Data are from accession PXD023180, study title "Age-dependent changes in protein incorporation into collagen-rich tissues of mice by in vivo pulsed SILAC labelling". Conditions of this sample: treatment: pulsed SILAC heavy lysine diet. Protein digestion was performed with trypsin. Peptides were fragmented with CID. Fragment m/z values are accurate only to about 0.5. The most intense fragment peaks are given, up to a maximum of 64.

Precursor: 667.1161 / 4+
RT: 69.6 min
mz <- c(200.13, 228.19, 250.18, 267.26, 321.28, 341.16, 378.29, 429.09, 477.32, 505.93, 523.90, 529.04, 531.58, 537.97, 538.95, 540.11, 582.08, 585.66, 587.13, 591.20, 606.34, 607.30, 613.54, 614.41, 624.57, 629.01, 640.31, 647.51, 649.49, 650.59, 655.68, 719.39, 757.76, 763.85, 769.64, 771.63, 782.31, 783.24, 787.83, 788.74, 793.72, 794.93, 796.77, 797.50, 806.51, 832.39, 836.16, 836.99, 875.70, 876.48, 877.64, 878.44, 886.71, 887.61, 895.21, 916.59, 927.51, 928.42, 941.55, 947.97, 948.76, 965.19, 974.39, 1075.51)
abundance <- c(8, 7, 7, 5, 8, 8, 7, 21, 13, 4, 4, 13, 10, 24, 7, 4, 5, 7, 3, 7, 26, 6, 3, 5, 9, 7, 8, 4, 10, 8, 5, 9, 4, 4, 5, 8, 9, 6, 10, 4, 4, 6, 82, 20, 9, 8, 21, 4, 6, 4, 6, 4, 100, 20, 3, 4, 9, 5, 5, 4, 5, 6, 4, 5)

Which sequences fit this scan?
FK(+6.02)M(+15.99)PSFGVSAPGK(+6.02)PSLEASLEVGAPK(+6.02)
Reliability: 0.85
Other candidates: FK(+6.02)MP(+15.99)SFGVSAPGK(+6.02)PSLEASLEVGAPK(+6.02), probability 0.10
Positional isomers that this scan does not fully resolve.

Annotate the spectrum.
y16++ at 796.77, y6 at 606.34, b10++ at 537.97, b3 at 429.09, y5 at 477.32, y16+++ at 531.58, y7 or y14++ at 719.39, y8 at 806.51, y3 at 321.28, y17++ or b25-H2O+++ at 832.39, y2 at 250.18, y4 at 378.29, y9 at 877.64, y6 isotope at 607.30, y18++ at 875.70, b17++ at 895.21

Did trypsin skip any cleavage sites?
Missed cleavages: none.

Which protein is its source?
AHNAK nucleoprotein 2 (Ahnak2, A0A7N9VR94), residues 499 to 524.

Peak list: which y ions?
y2, y3, y4, y5, y6, y8, y9, y16 and y18.

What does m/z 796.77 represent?
The signal at m/z 796.77 corresponds to y16++, namely the last 16 residues (PGKPSLEASLEVGAPK), charge 2+.